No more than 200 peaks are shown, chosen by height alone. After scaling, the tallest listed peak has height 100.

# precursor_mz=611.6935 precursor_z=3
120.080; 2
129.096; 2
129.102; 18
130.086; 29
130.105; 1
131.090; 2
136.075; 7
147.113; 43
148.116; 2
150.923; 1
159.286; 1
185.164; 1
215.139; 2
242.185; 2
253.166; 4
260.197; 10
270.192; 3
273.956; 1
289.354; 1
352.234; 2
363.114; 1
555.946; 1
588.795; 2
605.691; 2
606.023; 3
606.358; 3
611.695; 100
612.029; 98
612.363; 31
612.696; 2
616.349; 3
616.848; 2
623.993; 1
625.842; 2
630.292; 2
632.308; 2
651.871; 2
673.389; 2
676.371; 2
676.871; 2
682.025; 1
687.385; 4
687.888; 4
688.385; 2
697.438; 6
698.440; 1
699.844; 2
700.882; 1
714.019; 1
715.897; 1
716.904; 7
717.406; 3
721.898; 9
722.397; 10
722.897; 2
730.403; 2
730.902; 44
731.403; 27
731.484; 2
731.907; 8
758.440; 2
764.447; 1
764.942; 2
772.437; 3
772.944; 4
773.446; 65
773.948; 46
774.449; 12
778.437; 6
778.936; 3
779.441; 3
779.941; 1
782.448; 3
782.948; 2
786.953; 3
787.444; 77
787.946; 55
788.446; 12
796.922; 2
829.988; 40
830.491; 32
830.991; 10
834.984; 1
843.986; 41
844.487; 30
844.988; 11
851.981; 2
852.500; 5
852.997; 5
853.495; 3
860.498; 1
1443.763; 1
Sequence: LRVLTGGYQSRAASLIK, near certain, 99%
Mods: none | Share of listed intensity explained: 85% | Backbone bonds with an ion: 11 of 16 | Protein: Cell division cycle 5-like protein (LOC113500681, A0A7E5WA39) | Residues: 703-719 | Protein's organism: Trichoplusia ni | Order taken from the database: L1-R2, V3-L4, Q9-R11
Fragment annotation: [(611.695, "precursor^3+"), (612.029, "precursor^3+ isotope"), (787.444, "b15^2+"), (773.446, "y15-H2O^2+"), (787.946, "b15^2+ isotope"), (773.948, "y15-H2O^2+ isotope"), (730.902, "b14^2+"), (147.113, "y1"), (843.986, "b16^2+"), (612.363, "precursor^3+ 2nd isotope"), (844.487, "b16^2+ isotope"), (130.086, "y1-NH3"), (731.403, "b14^2+ isotope"), (129.102, "y1-H2O"), (774.449, "y15-H2O^2+ 2nd isotope"), (788.446, "b15^2+ 2nd isotope"), (844.988, "b16^2+ 2nd isotope"), (722.397, "b14-H2O^2+ isotope"), (260.197, "y2"), (721.898, "b14-H2O^2+"), (731.907, "b14^2+ 2nd isotope"), (136.075, "immonium Y"), (697.438, "b7"), (778.437, "b15-H2O^2+"), (687.385, "b13^2+"), (253.166, "b2-NH3"), (687.888, "b13^2+ isotope"), (779.441, "b15-H2O^2+ 2nd isotope"), (778.936, "b15-H2O^2+ isotope"), (616.349, "b11^2+"), (606.023, "precursor-NH3^3+"), (782.448, "y15^2+"), (606.358, "precursor-NH3^3+ isotope"), (270.192, "b2"), (651.871, "b12^2+"), (131.090, "y1-NH3 isotope"), (605.691, "precursor-H2O^3+"), (676.871, "y13^2+ isotope"), (782.948, "y15^2+ isotope"), (722.897, "b14-H2O^2+ 2nd isotope"), (352.234, "b3-NH3"), (676.371, "y13^2+"), (148.116, "y1 isotope"), (851.981, "y16-NH3^2+"), (612.696, "precursor^3+ 3rd isotope"), (616.848, "b11^2+ isotope"), (625.842, "y12^2+"), (215.139, "int. LT"), (242.185, "y2-H2O"), (688.385, "b13^2+ 2nd isotope"), (1443.763, "b14-NH3"), (698.440, "b7 isotope"), (860.498, "b8"), (130.105, "y1-H2O isotope"), (834.984, "b16-H2O^2+"), (779.941, "b15-H2O^2+ 3rd isotope")]

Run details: Taxonomy: Trichoplusia ni. The sample: strain: High Five cells; material: purified recombinant human UBR4/KCMF1/CALM1 complex with copurified insect proteins; extract: HisTrap affinity and size-exclusion purification. Proteins were cut into peptides with trypsin. Run on Orbitrap Exploris 480, fragmented with HCD.